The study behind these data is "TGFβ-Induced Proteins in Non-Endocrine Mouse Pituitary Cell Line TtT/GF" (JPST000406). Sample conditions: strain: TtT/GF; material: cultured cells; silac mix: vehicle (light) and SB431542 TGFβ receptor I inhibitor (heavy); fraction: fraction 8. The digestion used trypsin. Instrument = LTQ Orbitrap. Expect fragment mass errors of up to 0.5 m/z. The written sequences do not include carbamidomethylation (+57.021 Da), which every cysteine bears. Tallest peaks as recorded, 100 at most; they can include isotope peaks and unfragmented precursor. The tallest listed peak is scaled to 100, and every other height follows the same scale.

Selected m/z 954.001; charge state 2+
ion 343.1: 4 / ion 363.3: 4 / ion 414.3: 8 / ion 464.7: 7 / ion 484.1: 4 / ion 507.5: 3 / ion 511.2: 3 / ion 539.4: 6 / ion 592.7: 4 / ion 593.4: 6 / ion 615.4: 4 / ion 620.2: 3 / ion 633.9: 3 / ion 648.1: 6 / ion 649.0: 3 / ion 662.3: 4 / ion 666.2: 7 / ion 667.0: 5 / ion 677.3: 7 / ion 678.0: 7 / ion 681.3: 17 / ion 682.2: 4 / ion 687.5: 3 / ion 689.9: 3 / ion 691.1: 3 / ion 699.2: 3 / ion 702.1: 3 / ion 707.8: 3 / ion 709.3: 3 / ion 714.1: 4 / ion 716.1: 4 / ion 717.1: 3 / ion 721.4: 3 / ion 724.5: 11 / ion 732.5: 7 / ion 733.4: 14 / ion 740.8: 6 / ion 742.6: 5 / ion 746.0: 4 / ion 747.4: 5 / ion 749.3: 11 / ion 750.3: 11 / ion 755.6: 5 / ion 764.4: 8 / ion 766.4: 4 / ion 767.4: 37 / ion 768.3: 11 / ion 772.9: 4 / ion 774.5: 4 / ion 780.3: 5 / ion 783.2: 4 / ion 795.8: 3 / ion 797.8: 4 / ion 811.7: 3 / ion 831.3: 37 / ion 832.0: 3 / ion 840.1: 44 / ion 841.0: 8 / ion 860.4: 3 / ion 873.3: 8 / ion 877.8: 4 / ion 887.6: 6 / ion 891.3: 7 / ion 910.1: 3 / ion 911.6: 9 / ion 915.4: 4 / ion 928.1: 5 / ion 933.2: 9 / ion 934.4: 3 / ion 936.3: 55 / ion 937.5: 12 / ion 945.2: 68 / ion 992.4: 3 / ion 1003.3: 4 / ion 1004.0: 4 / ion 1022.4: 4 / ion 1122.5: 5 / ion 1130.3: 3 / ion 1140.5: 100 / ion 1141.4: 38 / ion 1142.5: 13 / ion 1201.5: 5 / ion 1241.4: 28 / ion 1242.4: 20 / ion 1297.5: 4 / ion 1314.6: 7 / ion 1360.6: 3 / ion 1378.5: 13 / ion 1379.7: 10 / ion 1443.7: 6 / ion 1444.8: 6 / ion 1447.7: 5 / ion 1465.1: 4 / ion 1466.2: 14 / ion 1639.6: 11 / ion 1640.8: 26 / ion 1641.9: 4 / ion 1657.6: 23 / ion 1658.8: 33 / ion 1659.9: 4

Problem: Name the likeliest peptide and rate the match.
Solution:
1. LDNVSHTPSSYIETLPK[Label:13C(6)] (0.99)

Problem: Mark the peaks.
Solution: 1140.5: y10 | 945.2: prec-H2O²⁺ | 840.1: y15²⁺ | 1141.4: y10+i | 767.4: b7 | 1241.4: y11 | 1640.8: b15-NH3 | 1657.6: b15 | 1242.4: y11+i | 733.4: y13²⁺ | 1378.5: y12 | 750.3: b7-NH3 | 768.3: b7+i | 749.3: b7-H2O | 1639.6: b15-H2O | 1379.7: y12+i | 933.2: b9-H2O | 1314.6: b12 | 666.2: b6 | 1443.7: b13 | 1444.8: b13+i | 648.1: b6-H2O | 1122.5: y10-H2O | 1201.5: b11 | 1447.7: y13-H2O | 1641.9: b15-NH3+i | 1297.5: b12-NH3 | 343.1: b3 | 363.3: y3 | 1360.6: y12-H2O